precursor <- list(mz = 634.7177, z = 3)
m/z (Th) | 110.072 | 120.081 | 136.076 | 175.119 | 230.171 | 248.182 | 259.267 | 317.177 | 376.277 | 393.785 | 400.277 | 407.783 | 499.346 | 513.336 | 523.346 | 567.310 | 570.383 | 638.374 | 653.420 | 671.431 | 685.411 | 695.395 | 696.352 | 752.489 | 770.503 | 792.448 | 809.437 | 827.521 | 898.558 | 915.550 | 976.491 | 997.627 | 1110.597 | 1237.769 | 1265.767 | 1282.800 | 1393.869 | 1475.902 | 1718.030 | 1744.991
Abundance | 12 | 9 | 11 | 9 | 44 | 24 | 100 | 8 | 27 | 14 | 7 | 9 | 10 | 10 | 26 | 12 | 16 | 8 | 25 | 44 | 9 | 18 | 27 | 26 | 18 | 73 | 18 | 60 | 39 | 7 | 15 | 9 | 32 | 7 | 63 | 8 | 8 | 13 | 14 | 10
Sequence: (+229.16)-VAVATVGAVLPGN(+0.98)FK(+229.16)
Match confidence: high, 99%
Mods: a TMT 6/10/11-plex tag on the N-terminus, deamidation on N13 and a TMT 6/10/11-plex tag on K15
Theoretical neutral mass: 1901.1392 Da
Mass error: -4.2 ppm
Backbone bonds with an ion: 13 of 14
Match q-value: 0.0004
Measured neutral mass: 1901.131 Da
Order taken from the database: V1-A2
Interpreted peaks: 120.081: F immonium; 230.171: whole tag; 376.277: y1+; 400.277: b2+; 499.346: b3+; 523.346: y2+; 570.383: b4+; 638.374: y3+; 653.420: b5-H2O+; 671.431: b5+; 695.395: y4+; 752.489: b6-H2O+; 770.503: b6+; 792.448: y5+; 827.521: b7+; 898.558: b8+; 997.627: b9+

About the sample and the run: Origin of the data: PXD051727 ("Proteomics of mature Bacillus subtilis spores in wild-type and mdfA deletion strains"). Sample organism: Bacillus subtilis PY79. Conditions of this sample: strain: PY79; material: mature spores; extract: high pH reversed-phase peptide fraction; fraction: 7. The enzyme used for digestion was trypsin. The instrument in this experiment was Orbitrap Fusion.